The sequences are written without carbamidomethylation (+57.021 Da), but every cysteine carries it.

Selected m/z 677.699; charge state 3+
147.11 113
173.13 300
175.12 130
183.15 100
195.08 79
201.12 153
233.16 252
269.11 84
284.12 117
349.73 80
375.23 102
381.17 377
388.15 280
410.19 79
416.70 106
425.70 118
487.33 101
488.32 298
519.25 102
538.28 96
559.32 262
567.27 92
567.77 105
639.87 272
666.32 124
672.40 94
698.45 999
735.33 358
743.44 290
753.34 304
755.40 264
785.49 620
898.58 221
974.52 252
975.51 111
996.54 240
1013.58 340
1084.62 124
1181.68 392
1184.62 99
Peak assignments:
175.12  y1 +R
375.23  y3 +LS
488.32  y4 +I
698.45  y6 +PL
349.73  y6²⁺
785.49  y7 +S
898.58  y8 +L
1013.58  y9 +D
1084.62  y10 +A
1181.68  y11 +P
639.87  y12²⁺ +P
269.11  b2 +HM
519.25  b4 +HL
666.32  b5 +F
753.34  b6 +S
425.70  b7²⁺ +P
567.27  b10²⁺ +PAD
388.15  b3-H2O
735.33  b6-H2O
416.70  b7-H2O²⁺
173.13  internal LS-CO
201.12  internal LS
284.12  internal PAD
381.17  internal PPAD
567.77  b10²⁺ isotope
Proposed peptide: HMHLFSPPADLSPLILSR (prob. 0.99)
Modifications: none
Elemental formula: C93H147N25O24S
Backbone bonds with an ion: 13 of 17
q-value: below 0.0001
Stretches of unproven order: H1-M2, H3-L4, P13-L14, L16-S17

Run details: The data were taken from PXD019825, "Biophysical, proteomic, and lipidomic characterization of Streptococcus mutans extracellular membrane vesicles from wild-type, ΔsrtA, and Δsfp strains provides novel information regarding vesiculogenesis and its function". The sample was taken from Streptococcus mutans serotype C. The protein sample was treated with trypsin for digestion. What were the spectra measured on? Q Exactive HF.